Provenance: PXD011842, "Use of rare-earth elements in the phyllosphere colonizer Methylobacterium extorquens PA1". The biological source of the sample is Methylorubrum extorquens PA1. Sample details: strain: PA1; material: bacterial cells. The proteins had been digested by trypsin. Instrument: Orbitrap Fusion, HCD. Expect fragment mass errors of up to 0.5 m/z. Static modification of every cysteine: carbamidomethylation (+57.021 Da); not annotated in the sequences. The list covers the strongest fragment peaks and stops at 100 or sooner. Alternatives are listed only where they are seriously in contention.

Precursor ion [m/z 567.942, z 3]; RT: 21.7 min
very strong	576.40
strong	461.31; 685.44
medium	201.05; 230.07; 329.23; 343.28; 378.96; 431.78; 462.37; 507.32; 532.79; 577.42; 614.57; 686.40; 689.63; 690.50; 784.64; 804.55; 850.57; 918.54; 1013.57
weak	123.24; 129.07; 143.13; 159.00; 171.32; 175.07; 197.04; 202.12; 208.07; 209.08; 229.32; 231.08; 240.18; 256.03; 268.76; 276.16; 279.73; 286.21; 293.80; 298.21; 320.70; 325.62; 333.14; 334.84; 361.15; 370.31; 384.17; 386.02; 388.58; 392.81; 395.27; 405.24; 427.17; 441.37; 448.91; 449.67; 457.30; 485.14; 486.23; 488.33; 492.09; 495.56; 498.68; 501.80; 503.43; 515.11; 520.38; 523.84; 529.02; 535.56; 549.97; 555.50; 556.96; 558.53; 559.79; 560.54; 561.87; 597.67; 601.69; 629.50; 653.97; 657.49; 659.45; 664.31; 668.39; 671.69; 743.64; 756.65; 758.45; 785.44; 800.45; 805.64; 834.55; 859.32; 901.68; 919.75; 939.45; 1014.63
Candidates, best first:
  AEREQAVNDIDGTQR (confidence 99%)
Modified residues: none | Elemental formula: C67H112N24O28 | Theoretical neutral mass: 1700.8078 Da | Intensity explained: 51% | Bonds covered: 7 of 14 | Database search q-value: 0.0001 | Precursor neutral mass: 1700.804 Da
Explained peaks:
461.31 y4
576.40 y5
689.63 y6
804.55 y7
918.54 y8
201.05 b2
685.44 b6
343.28 b6++
784.64 b7
392.81 b7++
1013.57 b9
507.32 b9++
668.39 b6-NH3
329.23 a3
462.37 y4 M+1
577.42 y5 M+1
686.40 b6 M+1
690.50 y6 M+1
785.44 b7 M+1
805.64 y7 M+1
1014.63 b9 M+1